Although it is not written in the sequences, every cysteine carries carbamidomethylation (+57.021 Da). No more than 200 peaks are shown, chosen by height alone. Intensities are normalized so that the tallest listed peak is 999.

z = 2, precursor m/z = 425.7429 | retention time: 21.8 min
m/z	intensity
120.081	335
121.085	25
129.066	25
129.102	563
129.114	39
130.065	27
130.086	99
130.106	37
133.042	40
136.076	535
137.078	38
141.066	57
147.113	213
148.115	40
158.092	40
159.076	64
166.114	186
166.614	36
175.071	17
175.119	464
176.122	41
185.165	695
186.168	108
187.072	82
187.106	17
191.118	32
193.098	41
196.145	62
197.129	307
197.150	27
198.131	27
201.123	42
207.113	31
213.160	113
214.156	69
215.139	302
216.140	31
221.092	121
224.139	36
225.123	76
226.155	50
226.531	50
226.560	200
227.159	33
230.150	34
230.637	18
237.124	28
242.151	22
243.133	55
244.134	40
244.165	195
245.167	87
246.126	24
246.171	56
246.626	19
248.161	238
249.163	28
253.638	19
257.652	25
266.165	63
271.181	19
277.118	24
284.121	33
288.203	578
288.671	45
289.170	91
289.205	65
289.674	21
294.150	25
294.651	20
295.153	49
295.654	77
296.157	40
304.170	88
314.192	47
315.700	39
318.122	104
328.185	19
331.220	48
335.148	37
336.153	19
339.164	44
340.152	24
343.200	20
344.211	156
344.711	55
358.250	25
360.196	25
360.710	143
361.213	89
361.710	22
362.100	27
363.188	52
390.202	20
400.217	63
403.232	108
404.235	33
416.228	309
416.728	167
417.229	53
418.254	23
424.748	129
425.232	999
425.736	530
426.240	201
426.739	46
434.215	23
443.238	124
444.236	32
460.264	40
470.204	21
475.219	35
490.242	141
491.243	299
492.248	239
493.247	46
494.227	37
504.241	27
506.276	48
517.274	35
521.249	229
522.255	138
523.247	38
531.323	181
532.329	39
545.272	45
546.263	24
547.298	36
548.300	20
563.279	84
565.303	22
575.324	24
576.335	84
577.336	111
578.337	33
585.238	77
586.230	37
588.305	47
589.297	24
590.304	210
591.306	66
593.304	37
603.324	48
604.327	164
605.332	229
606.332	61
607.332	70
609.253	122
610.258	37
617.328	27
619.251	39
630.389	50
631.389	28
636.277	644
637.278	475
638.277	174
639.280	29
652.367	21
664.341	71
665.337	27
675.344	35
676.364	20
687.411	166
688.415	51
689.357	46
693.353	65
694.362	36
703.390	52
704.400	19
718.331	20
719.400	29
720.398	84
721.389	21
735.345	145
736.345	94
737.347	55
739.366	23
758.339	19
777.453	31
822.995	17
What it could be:
* YGVKDIR, almost certain
Molecular formula: C38H63N11O11 | Error: +0.5 ppm | Matched intensity: 18% | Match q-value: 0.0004 | Source protein: Phenylalanine--tRNA ligase alpha subunit (pheS, H9UCV2) | Species: Fervidobacterium pennivorans | Order not shown by the fragments: none
Peaks accounted for:
- y2, 288.203
- immonium Y, 136.076
- y1, 175.119
- y4, 531.323
- y6, 687.411
- y6^2+, 344.211
- b2, 221.092
- y3, 403.232
- b5, 563.279
- y2 isotope, 289.205
- GVKD internal, 400.217
- y4^2+, 266.165
- y6^2+ isotope, 344.711
- y6 isotope, 688.415
- y5, 630.389
- b5-18, 545.272
- a2, 193.098
- y1 isotope, 176.122
- y1-17, 158.092
- immonium R, 129.114
- y5^2+, 315.700
- y4 isotope, 532.329
- immonium Y isotope, 137.078
- y3 isotope, 404.235
- y5 isotope, 631.389
- y4-17^2+, 257.652
- b5-17, 546.263
- b6, 676.364
- VKD internal, 343.200
Likely interfering peptide: LVDSVCR (2+, m/z 424.72): b2 213.160, b3 328.185, y2 335.148, y3 434.215, y4 521.249, y5 636.277, y6 735.345

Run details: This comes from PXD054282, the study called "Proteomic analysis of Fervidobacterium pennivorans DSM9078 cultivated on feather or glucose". Derived from Fervidobacterium pennivorans DSM 9078. Sample details: strain: DSM 9078; genome: CP003260. Proteolysis: trypsin. Tandem mass spectra were obtained on Orbitrap Exploris 480.